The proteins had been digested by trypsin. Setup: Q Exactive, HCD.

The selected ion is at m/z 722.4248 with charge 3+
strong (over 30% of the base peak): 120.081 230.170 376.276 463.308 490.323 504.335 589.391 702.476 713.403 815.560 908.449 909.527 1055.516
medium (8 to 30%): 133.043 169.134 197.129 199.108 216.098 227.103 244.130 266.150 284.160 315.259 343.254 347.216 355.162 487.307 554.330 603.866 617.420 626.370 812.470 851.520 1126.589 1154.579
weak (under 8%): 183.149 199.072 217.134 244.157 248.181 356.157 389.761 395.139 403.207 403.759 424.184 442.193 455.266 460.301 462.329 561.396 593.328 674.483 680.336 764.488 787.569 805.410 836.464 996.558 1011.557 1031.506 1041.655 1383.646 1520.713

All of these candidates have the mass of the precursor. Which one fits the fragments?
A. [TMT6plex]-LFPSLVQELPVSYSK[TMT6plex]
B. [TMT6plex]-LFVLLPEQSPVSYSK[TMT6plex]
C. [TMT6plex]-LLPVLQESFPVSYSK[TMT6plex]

Answer: B
b and y ions with a match: 9 for A, 14 for B and 8 for C.

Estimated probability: 99%
Interpreted peaks: 376.276 [y1], 463.308 [y2], 626.370 [y3], 713.403 [y4], 812.470 [y5], 909.527 [y6], 455.266 [y6^2], 996.558 [y7], 343.254 [b1], 490.323 [b2], 589.391 [b3], 702.476 [b4], 815.560 [b5], 1041.655 [b7], 315.259 [a1], 462.329 [a2], 561.396 [a3], 674.483 [a4], 787.569 [a5], 169.134 [internal PV-CO], 197.129 [internal PV], 199.108 [internal PE-CO], 216.098 [internal QS], 227.103 [internal PE], 266.150 [internal SPV-H2O], 284.160 [internal SPV], 355.162 [internal PEQ], 442.193 [internal PEQS], 120.081 [imm. F], 230.170 [tag ion]